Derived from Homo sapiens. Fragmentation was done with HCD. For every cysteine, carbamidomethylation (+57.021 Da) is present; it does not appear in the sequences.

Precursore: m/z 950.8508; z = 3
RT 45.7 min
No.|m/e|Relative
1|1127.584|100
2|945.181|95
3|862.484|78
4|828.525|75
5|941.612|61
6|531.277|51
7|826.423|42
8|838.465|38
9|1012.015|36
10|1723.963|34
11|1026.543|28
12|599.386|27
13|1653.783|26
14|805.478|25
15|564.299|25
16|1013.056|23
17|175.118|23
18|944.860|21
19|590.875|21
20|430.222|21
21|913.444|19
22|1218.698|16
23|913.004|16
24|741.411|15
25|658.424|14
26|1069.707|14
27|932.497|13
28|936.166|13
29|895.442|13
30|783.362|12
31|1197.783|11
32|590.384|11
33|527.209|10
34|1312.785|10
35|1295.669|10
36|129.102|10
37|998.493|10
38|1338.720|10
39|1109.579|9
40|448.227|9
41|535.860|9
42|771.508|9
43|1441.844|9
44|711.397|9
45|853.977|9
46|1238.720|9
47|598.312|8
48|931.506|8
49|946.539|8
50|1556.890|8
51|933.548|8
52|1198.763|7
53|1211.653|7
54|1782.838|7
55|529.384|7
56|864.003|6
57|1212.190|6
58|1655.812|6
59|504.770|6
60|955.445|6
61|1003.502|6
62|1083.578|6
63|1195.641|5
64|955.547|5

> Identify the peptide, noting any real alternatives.
1. RCIPALDSLTPANEDQKIGIEIIKR, confident, 99%

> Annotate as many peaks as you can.
y1+ (175.118), b3+ (430.222), b8-H2O++ (448.227), b9-H2O++ (504.770), internal-PANED (527.209), y4+ (529.384), b10++ (564.299), y10-H2O++ (590.384), y10-NH3++ (590.875), b5+ (598.312), y10++ (599.386), y5+ (658.424), b6+ (711.397), y6+ (771.508), b7+ (826.423), y7+ (828.525), y15-NH3++ (853.977), y15++ (862.484), b8-H2O+ (895.442), y16++ (913.004), b8+ (913.444), y8+ (941.612), prec-H2O+++ (944.860), prec-NH3+++ (945.181), b18-NH3++ (1003.502), b18++ (1012.015), y18++ (1013.056), b9+ (1026.543), y9+ (1069.707), b10-H2O+ (1109.579), b10+ (1127.584), y10+ (1197.783), b12+ (1295.669), y11+ (1312.785), b24++ (1338.720), y12+ (1441.844), b15+ (1653.783), y15+ (1723.963)